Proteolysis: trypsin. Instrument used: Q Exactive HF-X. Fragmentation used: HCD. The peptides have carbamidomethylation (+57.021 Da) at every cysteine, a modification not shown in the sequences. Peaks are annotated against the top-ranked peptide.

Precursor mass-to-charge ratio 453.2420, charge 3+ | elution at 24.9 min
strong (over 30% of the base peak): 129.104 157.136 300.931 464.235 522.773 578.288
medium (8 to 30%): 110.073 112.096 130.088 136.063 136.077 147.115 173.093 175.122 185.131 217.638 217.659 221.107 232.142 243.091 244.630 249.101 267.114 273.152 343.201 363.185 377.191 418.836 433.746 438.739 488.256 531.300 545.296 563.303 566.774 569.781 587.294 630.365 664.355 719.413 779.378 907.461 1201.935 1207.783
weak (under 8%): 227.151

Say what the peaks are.
  175.12 y1 +R
  232.14 y2 +G
  363.19 y3 +M
  464.24 y4 +T
  563.30 y5 +V
  664.36 y6 +T
  779.38 y7 +D
  907.46 y8 +K
  522.77 y9^2 +H
  587.29 y10^2 +E
  185.13 b2 +AI
  545.30 y5-H2O
  273.15 y5-H2O^2
  578.29 y10-H2O^2
  438.74 b8-H2O^2
  157.14 a2
  249.10 int EH-H2O
  267.11 int EH
  110.07 immonium H

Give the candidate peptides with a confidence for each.
AIEHKDTVTMGR
Conf.: 99%
Other possibilities: none

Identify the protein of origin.
Adenylosuccinate lyase (CNY62_09015, A0A1D2LXH2, Brochothrix thermosphacta), residues 128 to 139; the same sequence is also encoded elsewhere (other genes: 1).

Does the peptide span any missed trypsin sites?
missed=1; after K5.